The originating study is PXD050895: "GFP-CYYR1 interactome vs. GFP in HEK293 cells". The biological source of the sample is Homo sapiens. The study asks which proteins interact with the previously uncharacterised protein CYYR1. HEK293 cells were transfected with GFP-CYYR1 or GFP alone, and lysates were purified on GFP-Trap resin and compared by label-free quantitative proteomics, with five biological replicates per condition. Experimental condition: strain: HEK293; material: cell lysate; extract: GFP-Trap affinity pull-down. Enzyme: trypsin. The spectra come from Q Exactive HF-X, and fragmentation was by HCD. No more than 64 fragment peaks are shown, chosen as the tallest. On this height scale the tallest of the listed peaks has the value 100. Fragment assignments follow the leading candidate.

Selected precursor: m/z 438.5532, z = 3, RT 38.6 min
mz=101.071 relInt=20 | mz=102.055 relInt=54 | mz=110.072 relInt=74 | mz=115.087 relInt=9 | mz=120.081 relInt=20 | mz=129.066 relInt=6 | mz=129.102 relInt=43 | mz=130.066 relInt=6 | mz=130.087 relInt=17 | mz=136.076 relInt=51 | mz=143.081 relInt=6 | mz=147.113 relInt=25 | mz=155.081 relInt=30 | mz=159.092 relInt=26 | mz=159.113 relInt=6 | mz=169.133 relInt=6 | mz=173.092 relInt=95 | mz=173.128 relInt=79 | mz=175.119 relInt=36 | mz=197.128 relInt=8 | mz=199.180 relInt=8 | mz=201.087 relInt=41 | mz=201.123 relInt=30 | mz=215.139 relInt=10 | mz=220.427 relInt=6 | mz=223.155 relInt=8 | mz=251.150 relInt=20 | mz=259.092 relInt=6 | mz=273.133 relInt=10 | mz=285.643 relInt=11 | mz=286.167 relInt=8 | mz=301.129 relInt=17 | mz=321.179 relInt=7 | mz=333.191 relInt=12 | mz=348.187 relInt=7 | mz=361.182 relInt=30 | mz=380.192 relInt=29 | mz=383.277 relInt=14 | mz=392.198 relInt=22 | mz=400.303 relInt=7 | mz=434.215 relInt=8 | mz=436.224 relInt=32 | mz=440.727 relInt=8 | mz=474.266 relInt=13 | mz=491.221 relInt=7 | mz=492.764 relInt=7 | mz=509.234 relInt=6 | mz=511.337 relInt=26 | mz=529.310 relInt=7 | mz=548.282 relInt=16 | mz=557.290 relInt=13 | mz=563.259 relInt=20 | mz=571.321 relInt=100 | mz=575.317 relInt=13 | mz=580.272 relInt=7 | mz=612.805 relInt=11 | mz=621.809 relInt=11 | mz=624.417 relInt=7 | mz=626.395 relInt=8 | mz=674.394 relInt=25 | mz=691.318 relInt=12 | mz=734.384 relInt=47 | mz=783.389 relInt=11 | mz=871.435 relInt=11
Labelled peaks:
y5: 571.321
a2: 173.092
Imm-H: 110.072
Imm-E: 102.055
Imm-Y: 136.076
y6: 734.384
b2: 201.087
y1: 175.119
y7(2+): 436.224
y3: 361.182
int ELH: 380.192
int LH: 251.150
int HY: 301.129
y9-H2O(2+): 548.282
y4: 474.266
y9(2+): 557.290
y7: 871.435
y10(2+): 621.809
y10-H2O(2+): 612.805
int HY-CO: 273.133
y5(2+): 286.167
int LH-CO: 223.155
y8(2+): 492.764
b5: 580.272
int EE: 259.092
int EELH: 509.234
Hits:
1. AEELHYPLGER (99%)
Modifications: none
Backbone bonds with an ion: 9 of 10
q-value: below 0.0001
From protein: Reticulocalbin-2 (RCN2, Q14257)
Neutral mass: 1312.638 Da
Order taken from the database: G9-E10